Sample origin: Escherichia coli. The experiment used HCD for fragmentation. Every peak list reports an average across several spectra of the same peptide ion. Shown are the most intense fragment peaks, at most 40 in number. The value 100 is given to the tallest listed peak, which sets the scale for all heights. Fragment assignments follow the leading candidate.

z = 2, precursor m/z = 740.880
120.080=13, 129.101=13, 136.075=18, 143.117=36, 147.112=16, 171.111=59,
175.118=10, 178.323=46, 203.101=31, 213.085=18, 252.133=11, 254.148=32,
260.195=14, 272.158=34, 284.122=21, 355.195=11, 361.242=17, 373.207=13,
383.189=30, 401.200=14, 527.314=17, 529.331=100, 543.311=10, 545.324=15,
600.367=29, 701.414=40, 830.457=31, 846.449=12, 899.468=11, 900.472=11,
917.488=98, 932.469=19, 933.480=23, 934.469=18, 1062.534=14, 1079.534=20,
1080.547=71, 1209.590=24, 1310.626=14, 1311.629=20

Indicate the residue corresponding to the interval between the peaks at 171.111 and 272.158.
Gap of 101.047 observed, consistent with residue mass 101.048 for threonine (T).

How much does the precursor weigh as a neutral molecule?
In daltons, 1479.745, from (m/z − 1.00728) × 2.

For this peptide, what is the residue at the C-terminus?
K (lysine).

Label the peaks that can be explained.
147.112 → y1
260.195 → y2
361.242 → y3
529.331 → y5
600.367 → y6
701.414 → y7
830.457 → y8
917.488 → y9
1080.547 → y10
1209.590 → y11
1310.626 → y12
171.111 → b2
272.158 → b3
401.200 → b4
129.101 → y1-H2O
899.468 → y9-H2O
1062.534 → y10-H2O
254.148 → b3-H2O
383.189 → b4-H2O
143.117 → a2
373.207 → a4
120.080 → Imm-F
900.472 → y9-H2O iso1
1311.629 → y12 iso1

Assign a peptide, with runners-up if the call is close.
1) VATEF[Oxidation]SETAPATLK (confidence 99%)

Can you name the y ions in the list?
y1, y2, y3, y5, y6, y7, y8, y9, y10, y11 and y12.

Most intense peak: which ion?
The signal at m/z 529.331 corresponds to y5, namely the last 5 residues (PATLK), charge 1+.

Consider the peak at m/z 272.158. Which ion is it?
m/z 272.158 = b3; the first 3 residues (VAT), charge 1+.